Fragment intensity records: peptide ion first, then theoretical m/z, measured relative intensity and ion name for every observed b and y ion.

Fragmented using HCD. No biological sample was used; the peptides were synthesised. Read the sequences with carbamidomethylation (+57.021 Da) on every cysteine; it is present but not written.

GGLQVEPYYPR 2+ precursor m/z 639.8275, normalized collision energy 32
115.0502 1 b(2)
175.1190 3 y(1)
228.1343 28 b(3)
272.1717 20 y(2)
348.1792 7 y(5)^2+
356.1928 14 b(4)
435.2350 6 y(3)
455.2613 6 b(5)
526.2640 1 y(8)^2+
584.3038 2 b(6)
598.2984 4 y(4)
695.3511 100 y(5)
824.3937 52 y(6)
844.4199 1 b(8)
923.4622 45 y(7)
1007.4833 1 b(9)
1051.5208 10 y(8)

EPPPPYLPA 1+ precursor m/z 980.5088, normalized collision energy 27
187.1077 4 y(2)
227.1026 4 b(2)
300.1918 1 y(3)
324.1554 6 b(3)
421.2082 3 b(4)
560.3079 2 y(5)
657.3607 24 y(6)
681.3243 4 b(6)
754.4134 100 y(7)
794.4083 37 b(7)
851.4662 12 y(8)
891.4611 1 b(8)

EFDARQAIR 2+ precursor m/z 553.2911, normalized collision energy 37
175.1190 33 y(1)
277.1183 2 b(2)
288.2030 4 y(2)
357.7221 100 y(6)^2+
359.2401 8 y(3)
415.2356 4 y(7)^2+
487.2987 14 y(4)
488.7698 10 y(8)^2+
619.2834 3 b(5)
747.3420 3 b(6)
818.3792 8 b(7)
931.4632 8 b(8)

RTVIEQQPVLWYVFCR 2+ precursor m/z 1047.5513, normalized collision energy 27
175.1190 63 y(1)
482.2180 26 y(3)
581.2864 21 y(4)
599.3511 100 b(5)
675.8801 17 b(11)^2+
757.4117 22 b(12)^2+
855.4683 37 b(7)
1051.5895 28 b(9)
1164.6736 37 b(10)
1239.6343 45 y(9)
1350.7528 29 b(11)
1495.7515 79 y(11)
1612.8846 42 b(13)
1624.7941 30 y(12)
1919.9836 24 b(15)
1937.9943 33 y(15)

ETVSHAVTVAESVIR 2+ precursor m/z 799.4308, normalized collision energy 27
175.1190 14 y(1)
231.0975 7 b(2)
288.2030 4 y(2)
330.1660 6 b(3)
417.1980 9 b(4)
474.3035 14 y(4)
554.2569 27 b(5)
591.3355 71 y(11)^2+
603.3461 7 y(5)
625.2940 52 b(6)
634.8515 58 y(12)^2+
674.3832 33 y(6)
684.3857 25 y(13)^2+
724.3624 32 b(7)
734.9095 19 y(14)^2+
773.4516 20 y(7)
825.4101 11 b(8)
874.4993 88 y(8)
924.4785 6 b(9)
973.5677 86 y(9)
995.5156 4 b(10)
1044.6047 100 y(10)
1124.5582 5 b(11)
1181.6637 31 y(11)
1268.6957 17 y(12)

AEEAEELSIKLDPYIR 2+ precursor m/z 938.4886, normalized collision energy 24
175.1190 6 y(1)
201.0870 4 b(2)
288.2030 1 y(2)
330.1296 6 b(3)
401.1667 3 b(4)
451.2664 1 y(3)
530.2093 4 b(5)
548.3191 100 y(4)
552.8242 1 y(9)^2+
609.3663 2 y(10)^2+
659.2519 7 b(6)
663.3461 9 y(5)
673.8876 3 y(11)^2+
738.4089 2 y(12)^2+
772.3359 6 b(7)
773.9274 5 y(13)^2+
776.4301 9 y(6)
838.4487 6 y(14)^2+
859.3680 3 b(8)
902.9700 1 y(15)^2+
904.5251 15 y(7)
1017.6091 5 y(8)
1104.6411 11 y(9)
1213.6311 4 b(11)
1217.7252 5 y(10)
1328.6580 36 b(12)
1346.7678 3 y(11)
1546.8475 1 y(13)
1588.7740 1 b(14)

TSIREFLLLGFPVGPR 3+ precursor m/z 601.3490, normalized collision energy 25
263.1608 42 y(5)^2+
336.6950 12 y(6)^2+
421.7478 11 y(8)^2+
424.2372 6 b(7)^2+
428.2616 7 y(4)
478.2898 8 y(9)^2+
480.7793 27 b(8)^2+
525.3143 100 y(5)
537.3213 10 b(9)^2+
565.8320 12 b(10)^2+
672.3828 16 y(6)
729.4042 92 y(7)
842.4883 25 y(8)
847.4672 38 b(7)
960.5513 51 b(8)
1073.6354 9 b(9)
1130.6569 21 b(10)
1277.7252 9 b(11)

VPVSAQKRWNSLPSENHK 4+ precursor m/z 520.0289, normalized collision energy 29
147.1128 9 y(1)
197.1284 20 b(2)
284.1717 4 y(2)
296.1969 3 b(3)
356.1747 59 y(6)^2+
383.2289 1 b(4)
398.2146 5 y(3)
412.7167 1 y(7)^2+
418.5632 3 b(11)^3+
456.2578 5 b(12)^3+
527.2573 5 y(4)
565.6289 1 y(14)^3+
583.8251 4 b(10)^2+
594.6396 15 y(15)^3+
614.2892 15 y(5)
627.3411 24 b(11)^2+
627.6624 23 y(16)^3+
660.0133 52 y(17)^3+
683.8831 13 b(12)^2+
711.3420 100 y(6)
847.9397 3 y(14)^2+
891.4557 7 y(15)^2+
940.9899 2 y(16)^2+

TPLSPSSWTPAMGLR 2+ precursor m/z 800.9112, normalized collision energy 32
175.1190 5 y(1)
199.1077 16 b(2)
288.2030 1 y(2)
312.1918 21 b(3)
345.2245 3 y(3)
399.2238 28 b(4)
476.2650 1 y(4)
583.3086 1 b(6)
601.8030 11 y(11)^2+
644.3549 29 y(6)
745.4025 18 y(7)
750.3874 6 y(14)^2+
931.4818 13 y(8)
957.4677 1 b(9)
1018.5139 12 y(9)
1105.5459 13 y(10)
1202.5986 100 y(11)
1289.6307 32 y(12)
1402.7147 11 y(13)

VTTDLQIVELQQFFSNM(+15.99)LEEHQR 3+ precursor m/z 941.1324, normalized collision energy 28
175.1190 12 y(1)
201.1234 79 b(2)
302.1711 19 b(3)
303.1775 16 y(2)
417.1980 37 b(4)
440.2365 18 y(3)
530.2820 19 b(5)
569.2791 14 y(4)
580.2617 4 y(9)^2+
653.7959 3 y(10)^2+
658.3406 19 b(6)
698.3217 13 y(5)
727.3301 8 y(11)^2+
771.4247 15 b(7)
791.3594 10 y(12)^2+
811.4057 9 y(6)
855.3887 16 y(13)^2+
870.4931 3 b(8)
911.9307 27 y(14)^2+
958.4411 7 y(7)
976.4520 46 y(15)^2+
1025.9862 100 y(16)^2+
1072.4840 6 y(8)
1082.5282 72 y(17)^2+
1112.6198 3 b(10)
1146.5575 53 y(18)^2+
1159.5160 15 y(9)
1203.0995 18 y(19)^2+
1260.6130 18 y(20)^2+
1306.5845 18 y(10)
1311.1368 64 y(21)^2+
1453.6528 15 y(11)
1581.7114 8 y(12)
1709.7700 4 y(13)

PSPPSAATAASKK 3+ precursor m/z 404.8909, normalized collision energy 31
147.1128 55 y(1)
185.0921 70 b(2)
252.6606 17 y(5)^2+
275.2078 22 y(2)
282.1448 26 b(3)
303.1845 22 y(6)^2+
362.2398 32 y(3)
379.1976 14 b(4)
433.2769 74 y(4)
466.2640 30 y(10)^2+
504.3140 100 y(5)
514.7904 97 y(11)^2+
537.2667 76 b(6)
605.3617 72 y(6)
608.3038 58 b(7)
676.3988 27 y(7)
834.4680 10 y(9)
931.5208 25 y(10)

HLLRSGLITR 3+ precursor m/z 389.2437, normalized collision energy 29
175.1190 12 y(1)
251.1503 11 b(2)
260.6714 3 b(4)^2+
276.1666 4 y(2)
332.6981 1 b(6)^2+
364.2343 1 b(3)
389.2401 77 b(7)^2+
389.2507 77 y(3)
401.7483 2 y(7)^2+
445.7822 2 b(8)^2+
458.2903 49 y(8)^2+
502.3347 2 y(4)
514.8324 100 y(9)^2+
520.3354 1 b(4)
559.3562 5 y(5)
646.3882 8 y(6)
664.3889 1 b(6)
777.4730 3 b(7)

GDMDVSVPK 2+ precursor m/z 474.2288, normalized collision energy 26
147.1128 11 y(1)
173.0557 21 b(2)
244.1656 100 y(2)
304.0962 5 b(3)
343.2340 7 y(3)
388.2046 26 y(7)^2+
419.1231 12 b(4)
430.2660 40 y(4)
518.1915 4 b(5)
529.3344 45 y(5)
605.2236 2 b(6)
644.3614 80 y(6)
775.4019 48 y(7)

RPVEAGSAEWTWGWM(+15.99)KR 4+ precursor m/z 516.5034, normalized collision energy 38
175.1190 38 y(1)
254.1611 29 b(2)
277.1583 4 b(5)^2+
303.2139 7 y(2)
347.1787 7 y(5)^2+
353.2296 65 b(3)
440.2184 17 y(6)^2+
450.2493 11 y(3)
482.2722 100 b(4)
490.7422 26 y(7)^2+
553.3093 22 b(5)
583.7819 24 y(8)^2+
610.3307 42 b(6)
636.3286 13 y(4)
648.3032 9 y(9)^2+
683.8217 5 y(10)^2+
693.3501 68 y(5)
697.3628 24 b(7)
727.3377 4 y(11)^2+
768.3999 12 b(8)
879.4294 45 y(6)
897.4424 10 b(9)
980.4771 29 y(7)
1166.5564 7 y(8)